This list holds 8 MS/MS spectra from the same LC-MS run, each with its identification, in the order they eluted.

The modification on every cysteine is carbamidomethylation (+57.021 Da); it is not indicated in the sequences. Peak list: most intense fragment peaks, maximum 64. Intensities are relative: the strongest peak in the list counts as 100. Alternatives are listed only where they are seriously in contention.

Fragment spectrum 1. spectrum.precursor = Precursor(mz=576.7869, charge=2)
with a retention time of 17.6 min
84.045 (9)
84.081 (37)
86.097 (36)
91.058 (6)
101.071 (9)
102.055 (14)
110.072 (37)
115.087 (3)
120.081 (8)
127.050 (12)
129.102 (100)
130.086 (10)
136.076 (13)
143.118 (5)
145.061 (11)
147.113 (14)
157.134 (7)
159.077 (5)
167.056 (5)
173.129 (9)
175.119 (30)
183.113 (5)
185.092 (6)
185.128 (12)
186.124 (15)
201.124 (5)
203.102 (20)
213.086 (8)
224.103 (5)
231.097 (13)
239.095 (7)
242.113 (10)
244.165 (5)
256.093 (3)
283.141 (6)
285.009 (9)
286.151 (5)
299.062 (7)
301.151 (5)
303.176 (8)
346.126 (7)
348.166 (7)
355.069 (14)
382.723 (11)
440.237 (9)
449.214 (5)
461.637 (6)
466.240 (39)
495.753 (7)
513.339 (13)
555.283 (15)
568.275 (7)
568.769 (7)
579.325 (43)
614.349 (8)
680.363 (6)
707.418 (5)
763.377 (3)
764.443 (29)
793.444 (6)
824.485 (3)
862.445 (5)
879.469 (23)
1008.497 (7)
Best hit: [+43.0058]-TEDGKIYQR
Conf.: almost certain
Precursor neutral mass: 1151.559 Da
Annotated peaks: 84.05 imm(E-H2O); 84.08 imm(K-NH3); 86.10 imm(L/I); 101.07 imm(Q); 102.06 imm(E); 136.08 imm(Y); 145.06 b1; 175.12 y1; 256.09 b2-H2O; 286.15 y2-NH3; 301.15 int(DGK); 303.18 y2; 382.72 y6++; 440.24 y7++; 449.21 y3-NH3; 466.24 y3; 495.75 y8-H2O++; 568.28 p-NH3++; 579.33 y4; 707.42 y5; 764.44 y6; 862.45 y7-NH3; 879.47 y7

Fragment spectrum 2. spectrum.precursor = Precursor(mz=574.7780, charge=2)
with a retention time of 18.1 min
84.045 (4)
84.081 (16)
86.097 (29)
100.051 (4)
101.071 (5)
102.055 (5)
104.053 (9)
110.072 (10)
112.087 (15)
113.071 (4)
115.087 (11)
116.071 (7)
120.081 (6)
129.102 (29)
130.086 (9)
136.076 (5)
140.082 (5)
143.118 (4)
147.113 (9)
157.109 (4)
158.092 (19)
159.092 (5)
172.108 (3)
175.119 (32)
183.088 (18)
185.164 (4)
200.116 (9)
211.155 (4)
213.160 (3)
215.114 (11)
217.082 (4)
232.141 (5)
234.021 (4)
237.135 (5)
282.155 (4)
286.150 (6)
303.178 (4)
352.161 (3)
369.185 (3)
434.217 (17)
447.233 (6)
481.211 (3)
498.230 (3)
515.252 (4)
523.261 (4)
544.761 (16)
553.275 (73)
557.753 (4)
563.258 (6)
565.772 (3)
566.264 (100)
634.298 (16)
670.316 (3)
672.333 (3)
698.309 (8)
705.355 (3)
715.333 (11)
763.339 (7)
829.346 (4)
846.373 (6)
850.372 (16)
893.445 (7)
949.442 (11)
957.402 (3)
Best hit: [+43.0058]-RVSEAEMAGR
Conf.: almost certain
Precursor neutral mass: 1147.541 Da
Annotated peaks: 84.05 imm(E-H2O); 102.06 imm(E); 104.05 imm(M); 112.09 imm(R-NH3); 157.11 y1-H2O; 158.09 y1-NH3; 175.12 y1; 200.12 b1; 215.11 y2-NH3; 217.08 int(SE); 232.14 y2; 282.16 b2-NH3; 286.15 y3-NH3; 303.18 y3; 369.19 b3-NH3; 434.22 y4; 498.23 b4-NH3; 515.25 b4; 563.26 y5; 565.77 p-H2O++; 566.26 p-NH3++; 634.30 y6; 698.31 b6-NH3; 715.33 b6; 763.34 y7; 829.35 b7-NH3; 846.37 b7; 850.37 y8; 949.44 y9; 957.40 b9-NH3

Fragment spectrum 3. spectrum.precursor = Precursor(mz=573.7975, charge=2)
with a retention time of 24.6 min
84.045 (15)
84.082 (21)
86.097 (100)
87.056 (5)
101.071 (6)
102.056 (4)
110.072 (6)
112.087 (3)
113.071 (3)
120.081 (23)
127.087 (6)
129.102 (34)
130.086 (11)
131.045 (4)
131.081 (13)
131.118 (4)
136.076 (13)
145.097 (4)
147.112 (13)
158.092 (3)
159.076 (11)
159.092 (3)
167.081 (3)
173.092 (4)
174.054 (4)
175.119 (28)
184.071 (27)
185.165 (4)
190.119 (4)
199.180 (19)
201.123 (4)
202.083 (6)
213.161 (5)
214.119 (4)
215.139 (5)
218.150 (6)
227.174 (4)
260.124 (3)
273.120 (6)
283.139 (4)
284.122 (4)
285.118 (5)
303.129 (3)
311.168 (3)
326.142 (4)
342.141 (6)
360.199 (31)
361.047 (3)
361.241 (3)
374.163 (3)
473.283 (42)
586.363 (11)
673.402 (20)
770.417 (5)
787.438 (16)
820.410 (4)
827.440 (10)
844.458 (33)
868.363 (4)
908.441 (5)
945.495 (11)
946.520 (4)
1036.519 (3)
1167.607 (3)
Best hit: [+43.0058]-SATGNSILGQR
Conf.: almost certain
Precursor neutral mass: 1145.580 Da
Annotated peaks: 84.05 imm(Q-NH3); 86.10 imm(L/I); 87.06 imm(N); 101.07 imm(Q); 112.09 imm(R-NH3); 131.05 b1; 131.08 int(TG-CO); 145.10 int(AT-CO); 158.09 y1-NH3; 159.08 int(TG); 173.09 int(AT); 175.12 y1; 184.07 b2-H2O; 199.18 int(IL-CO); 201.12 int(SI); 202.08 b2; 227.17 int(IL); 273.12 int(TGN); 285.12 b3-H2O; 303.13 b3; 342.14 b4-H2O; 360.20 y3; 473.28 y4; 586.36 y5; 673.40 y6; 770.42 y7-NH3; 787.44 y7; 827.44 y8-NH3; 844.46 y8; 945.50 y9

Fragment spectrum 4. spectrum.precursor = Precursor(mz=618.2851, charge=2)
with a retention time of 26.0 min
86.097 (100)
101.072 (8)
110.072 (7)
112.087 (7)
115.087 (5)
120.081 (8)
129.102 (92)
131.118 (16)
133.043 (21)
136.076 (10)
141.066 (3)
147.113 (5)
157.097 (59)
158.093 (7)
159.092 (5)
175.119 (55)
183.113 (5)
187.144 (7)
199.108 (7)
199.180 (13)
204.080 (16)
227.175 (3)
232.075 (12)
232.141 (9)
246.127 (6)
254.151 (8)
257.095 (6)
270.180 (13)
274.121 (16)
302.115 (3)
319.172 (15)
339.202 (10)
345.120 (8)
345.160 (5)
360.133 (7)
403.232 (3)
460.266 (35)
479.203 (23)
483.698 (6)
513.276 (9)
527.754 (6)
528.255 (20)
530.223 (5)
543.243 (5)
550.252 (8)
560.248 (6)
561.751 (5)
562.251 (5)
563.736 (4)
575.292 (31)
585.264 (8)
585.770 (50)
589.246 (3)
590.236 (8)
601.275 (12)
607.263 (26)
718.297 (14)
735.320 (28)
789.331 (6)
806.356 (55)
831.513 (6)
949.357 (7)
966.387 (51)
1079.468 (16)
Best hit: [+43.0058]-IICAQQCSGR
Conf.: almost certain
Precursor neutral mass: 1234.556 Da
Annotated peaks: 86.10 imm(L/I); 101.07 imm(Q); 112.09 imm(R-NH3); 129.10 a1; 133.04 imm(C(cam)); 157.10 b1; 158.09 y1-NH3; 175.12 y1; 204.08 int(CA-CO); 232.08 int(CA); 232.14 y2; 246.13 int(IC-CO); 270.18 b2; 274.12 int(IC); 319.17 y3; 345.16 int(ICA); 360.13 int(CAQ); 479.20 y4; 483.70 y8++; 589.25 y5-H2O; 590.24 y5-NH3; 607.26 y5; 718.30 y6-NH3; 735.32 y6; 789.33 y7-NH3; 806.36 y7; 949.36 y8-NH3; 966.39 y8; 1079.47 y9

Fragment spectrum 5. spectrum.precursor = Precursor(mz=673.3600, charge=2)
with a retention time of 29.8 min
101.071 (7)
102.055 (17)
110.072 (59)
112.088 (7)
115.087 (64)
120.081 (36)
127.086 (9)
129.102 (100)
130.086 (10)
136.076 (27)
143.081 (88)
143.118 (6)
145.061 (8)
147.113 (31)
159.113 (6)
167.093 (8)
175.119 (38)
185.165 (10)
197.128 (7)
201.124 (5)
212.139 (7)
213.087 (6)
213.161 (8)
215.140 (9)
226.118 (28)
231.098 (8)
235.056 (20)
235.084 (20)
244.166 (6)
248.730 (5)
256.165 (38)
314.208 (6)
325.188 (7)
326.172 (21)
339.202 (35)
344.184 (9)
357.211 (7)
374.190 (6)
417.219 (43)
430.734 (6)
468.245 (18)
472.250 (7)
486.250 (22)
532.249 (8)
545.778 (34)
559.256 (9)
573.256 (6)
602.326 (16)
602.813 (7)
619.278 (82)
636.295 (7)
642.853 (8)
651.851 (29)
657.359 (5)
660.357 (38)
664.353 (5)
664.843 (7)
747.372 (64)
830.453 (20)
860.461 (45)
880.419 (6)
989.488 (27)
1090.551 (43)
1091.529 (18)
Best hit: [+43.0058]-VLTELKSDNQR
Conf.: almost certain
Precursor neutral mass: 1344.705 Da
Annotated peaks: 101.07 imm(Q); 102.06 imm(E); 112.09 imm(R-NH3); 115.09 a1; 143.08 b1; 175.12 y1; 197.13 int(LT-H2O); 213.09 int(TE-H2O); 215.14 int(LT); 231.10 int(TE); 256.17 b2; 326.17 int(LTE-H2O); 339.20 b3-H2O; 344.18 int(LTE); 357.21 b3; 374.19 y6++; 417.22 y3; 430.73 y7++; 468.25 b4-H2O; 486.25 b4; 532.25 y4; 545.78 y9++; 602.33 y10++; 619.28 y5; 664.35 p-H2O++; 664.84 p-NH3++; 747.37 y6; 860.46 y7; 989.49 y8; 1090.55 y9

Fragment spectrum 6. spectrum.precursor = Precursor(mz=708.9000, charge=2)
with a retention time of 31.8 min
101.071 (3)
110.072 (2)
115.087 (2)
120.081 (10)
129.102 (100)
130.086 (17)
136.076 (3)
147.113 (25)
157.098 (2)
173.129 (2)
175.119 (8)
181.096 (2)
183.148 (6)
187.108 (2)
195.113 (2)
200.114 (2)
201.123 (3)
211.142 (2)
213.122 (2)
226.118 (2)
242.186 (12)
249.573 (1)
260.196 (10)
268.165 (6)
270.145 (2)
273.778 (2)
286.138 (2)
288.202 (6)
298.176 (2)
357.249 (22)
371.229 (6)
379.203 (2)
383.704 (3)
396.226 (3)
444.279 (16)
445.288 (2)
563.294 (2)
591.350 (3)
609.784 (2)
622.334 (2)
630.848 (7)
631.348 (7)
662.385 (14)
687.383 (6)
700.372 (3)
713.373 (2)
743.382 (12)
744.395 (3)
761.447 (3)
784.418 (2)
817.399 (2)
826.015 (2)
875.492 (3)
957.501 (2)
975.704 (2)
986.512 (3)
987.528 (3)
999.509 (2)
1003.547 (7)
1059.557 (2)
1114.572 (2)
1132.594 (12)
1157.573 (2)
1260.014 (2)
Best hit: [+43.0058]-LKEQNVAFSPLK
Conf.: highly likely
Precursor neutral mass: 1415.785 Da
Annotated peaks: 101.07 imm(Q); 120.08 imm(F); 129.10 a1; 130.09 y1-NH3; 147.11 y1; 157.10 b1; 183.15 int(PL-CO); 211.14 int(PL); 242.19 y2-H2O; 260.20 y2; 268.17 b2-NH3; 298.18 int(SPL); 357.25 y3; 396.23 b3-H2O; 444.28 y4; 591.35 y5; 622.33 y11-NH3++; 630.85 y11++; 631.35 y11++ isotope; 662.39 y6; 700.37 p-NH3++; 761.45 y7; 875.49 y8; 986.51 y9-NH3; 1003.55 y9; 1114.57 y10-H2O; 1132.59 y10; 1157.57 b10

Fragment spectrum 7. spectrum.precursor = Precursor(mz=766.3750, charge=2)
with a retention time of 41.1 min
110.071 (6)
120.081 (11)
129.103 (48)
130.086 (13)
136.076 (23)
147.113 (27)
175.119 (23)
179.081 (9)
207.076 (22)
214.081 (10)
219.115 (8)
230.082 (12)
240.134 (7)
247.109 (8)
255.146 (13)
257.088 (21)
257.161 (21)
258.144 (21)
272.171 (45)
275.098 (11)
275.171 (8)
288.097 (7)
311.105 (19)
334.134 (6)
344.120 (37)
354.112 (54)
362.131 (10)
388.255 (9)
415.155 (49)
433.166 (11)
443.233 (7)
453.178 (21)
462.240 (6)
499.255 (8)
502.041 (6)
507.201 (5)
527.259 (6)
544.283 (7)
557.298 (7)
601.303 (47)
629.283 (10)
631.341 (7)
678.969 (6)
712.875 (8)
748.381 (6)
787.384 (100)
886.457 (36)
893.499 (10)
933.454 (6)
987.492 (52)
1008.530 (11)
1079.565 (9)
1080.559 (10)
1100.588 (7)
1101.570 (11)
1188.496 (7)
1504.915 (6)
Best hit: [+42.0106]-SSGSALTVWGTGNPR
Conf.: highly likely
Precursor neutral mass: 1530.735 Da
Annotated peaks: 175.12 y1; 255.15 y2-NH3; 272.17 y2; 443.23 y4; 527.26 y5-NH3; 544.28 y5; 601.30 y6; 787.38 y7; 886.46 y8; 987.49 y9; 1100.59 y10

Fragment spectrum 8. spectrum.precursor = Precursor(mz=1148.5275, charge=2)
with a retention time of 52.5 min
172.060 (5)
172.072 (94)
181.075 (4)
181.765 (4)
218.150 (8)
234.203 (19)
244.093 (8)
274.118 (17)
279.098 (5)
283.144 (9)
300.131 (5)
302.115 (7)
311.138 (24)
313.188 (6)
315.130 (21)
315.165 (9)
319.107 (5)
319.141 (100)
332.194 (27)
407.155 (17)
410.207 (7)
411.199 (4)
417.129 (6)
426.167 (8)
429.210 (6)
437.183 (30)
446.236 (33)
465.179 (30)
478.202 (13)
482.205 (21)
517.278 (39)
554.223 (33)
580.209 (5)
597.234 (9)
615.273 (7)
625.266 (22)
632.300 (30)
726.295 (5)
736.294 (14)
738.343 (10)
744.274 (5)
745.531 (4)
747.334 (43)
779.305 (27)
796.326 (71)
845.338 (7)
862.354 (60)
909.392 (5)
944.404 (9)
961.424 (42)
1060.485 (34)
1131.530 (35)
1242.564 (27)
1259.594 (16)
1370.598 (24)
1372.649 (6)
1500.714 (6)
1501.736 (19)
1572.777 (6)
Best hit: [+43.0058]-QFYDQALQQAVVDDDANNAK
Conf.: almost certain
Precursor neutral mass: 2295.040 Da
Annotated peaks: 172.07 b1; 218.15 y2; 244.09 int(DQ); 279.10 int(YD); 283.14 int(FY-CO); 300.13 int(ANN); 302.12 b2-NH3; 311.14 int(FY); 313.19 int(QAL); 315.13 int(DQA); 315.17 y3-NH3; 319.14 b2; 332.19 y3; 407.16 int(YDQ); 417.13 int(DDDA); 426.17 int(FYD); 429.21 y4-NH3; 446.24 y4; 465.18 b3-NH3; 482.21 b3; 517.28 y5; 554.22 int(FYDQ); 580.21 b4-NH3; 597.23 b4; 615.27 y6-NH3; 632.30 y6; 747.33 y7; 779.31 b6-NH3; 796.33 b6; 845.34 y8-NH3; 862.35 y8; 944.40 y9-NH3; 961.42 y9; 1060.49 y10; 1131.53 y11; 1242.56 y12-NH3; 1259.59 y12; 1500.71 y14

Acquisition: The sample was obtained from Homo sapiens. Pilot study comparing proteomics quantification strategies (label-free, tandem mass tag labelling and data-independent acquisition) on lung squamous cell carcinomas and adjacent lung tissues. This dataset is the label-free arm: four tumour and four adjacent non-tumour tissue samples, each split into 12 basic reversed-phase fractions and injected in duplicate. The sample was digested using trypsin. The peptide ions were fragmented by HCD.